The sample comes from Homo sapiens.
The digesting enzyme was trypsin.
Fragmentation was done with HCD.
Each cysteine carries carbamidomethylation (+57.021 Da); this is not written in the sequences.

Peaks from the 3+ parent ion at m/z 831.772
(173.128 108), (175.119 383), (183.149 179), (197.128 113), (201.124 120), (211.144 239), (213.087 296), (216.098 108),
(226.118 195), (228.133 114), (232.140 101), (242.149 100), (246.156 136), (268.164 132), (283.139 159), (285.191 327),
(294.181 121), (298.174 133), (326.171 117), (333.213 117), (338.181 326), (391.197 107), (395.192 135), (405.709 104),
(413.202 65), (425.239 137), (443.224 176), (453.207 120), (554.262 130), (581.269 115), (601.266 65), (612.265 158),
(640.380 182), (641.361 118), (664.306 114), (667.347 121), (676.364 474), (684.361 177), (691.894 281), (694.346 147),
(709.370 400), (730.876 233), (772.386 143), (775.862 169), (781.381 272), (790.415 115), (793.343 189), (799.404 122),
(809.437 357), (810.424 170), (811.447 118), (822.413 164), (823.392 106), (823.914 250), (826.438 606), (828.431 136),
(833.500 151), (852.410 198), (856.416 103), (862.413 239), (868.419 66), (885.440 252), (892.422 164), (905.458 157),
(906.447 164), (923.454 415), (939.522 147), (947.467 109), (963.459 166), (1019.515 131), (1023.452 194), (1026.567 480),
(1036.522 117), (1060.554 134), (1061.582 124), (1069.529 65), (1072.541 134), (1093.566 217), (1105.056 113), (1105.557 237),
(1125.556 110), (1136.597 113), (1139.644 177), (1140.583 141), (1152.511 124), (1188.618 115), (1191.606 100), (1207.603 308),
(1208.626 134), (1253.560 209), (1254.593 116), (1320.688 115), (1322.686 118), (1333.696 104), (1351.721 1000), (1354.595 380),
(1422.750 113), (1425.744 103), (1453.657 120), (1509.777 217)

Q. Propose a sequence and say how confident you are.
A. (+43.01)-IKGGADVSGGVSAPDISLGEGHLSVK, probability 0.99

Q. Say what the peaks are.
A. y(3) (333.213); y(6) (640.380); y(8) (826.438); y(9) (939.522); y(10) (1026.567); y(11) (1139.644); y(13) (1351.721); y(13)²⁺ (676.364); y(14) (1422.750); y(15) (1509.777); y(19)²⁺ (905.458); y(24)²⁺ (1105.056); b(2) (285.191); b(7) (684.361); b(9) (828.431); b(10) (885.440); b(10)²⁺ (443.224); y(13)-H2O (1333.696); b(2)-NH3 (268.164); b(7)-NH3 (667.347); b(9)-H2O²⁺ (405.709); b(10)-NH3 (868.419); b(13)-NH3 (1125.556); b(21)-NH3²⁺ (947.467); b(23)-NH3²⁺ (1072.541); int PDI (326.171); int HLS (338.181); int PDIS (413.202); y(24)²⁺ isotope (1105.557)

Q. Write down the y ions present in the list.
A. y3, y6, y8, y9, y10, y11, y13, y14, y15, y19 and y24.